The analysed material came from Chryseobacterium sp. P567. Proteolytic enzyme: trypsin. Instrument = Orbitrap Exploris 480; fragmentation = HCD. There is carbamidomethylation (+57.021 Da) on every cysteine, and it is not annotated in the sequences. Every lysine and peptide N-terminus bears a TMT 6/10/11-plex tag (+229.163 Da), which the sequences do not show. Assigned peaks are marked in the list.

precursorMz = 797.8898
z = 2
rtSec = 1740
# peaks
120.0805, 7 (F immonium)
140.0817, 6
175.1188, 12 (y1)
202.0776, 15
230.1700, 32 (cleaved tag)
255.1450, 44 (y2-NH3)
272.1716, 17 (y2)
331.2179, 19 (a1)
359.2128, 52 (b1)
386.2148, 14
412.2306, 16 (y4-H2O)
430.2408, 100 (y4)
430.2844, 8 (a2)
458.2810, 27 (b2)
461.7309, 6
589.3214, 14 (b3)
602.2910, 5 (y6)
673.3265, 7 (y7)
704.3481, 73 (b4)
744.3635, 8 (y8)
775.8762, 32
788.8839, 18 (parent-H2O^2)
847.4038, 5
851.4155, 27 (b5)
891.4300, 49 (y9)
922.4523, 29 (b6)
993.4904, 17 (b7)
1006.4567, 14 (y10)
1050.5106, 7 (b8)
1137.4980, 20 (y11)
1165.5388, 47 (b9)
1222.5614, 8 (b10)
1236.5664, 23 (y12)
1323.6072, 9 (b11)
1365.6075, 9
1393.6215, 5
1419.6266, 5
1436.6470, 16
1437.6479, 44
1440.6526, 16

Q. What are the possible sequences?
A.
1. EVMDFAAGDGTPR: confident

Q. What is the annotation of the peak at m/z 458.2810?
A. The peak at m/z 458.2810 is b2: the first 2 residues (EV), charge 1+.

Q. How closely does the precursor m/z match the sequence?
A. The calculated value is m/z 797.8903, and the resulting error is -0.6 ppm.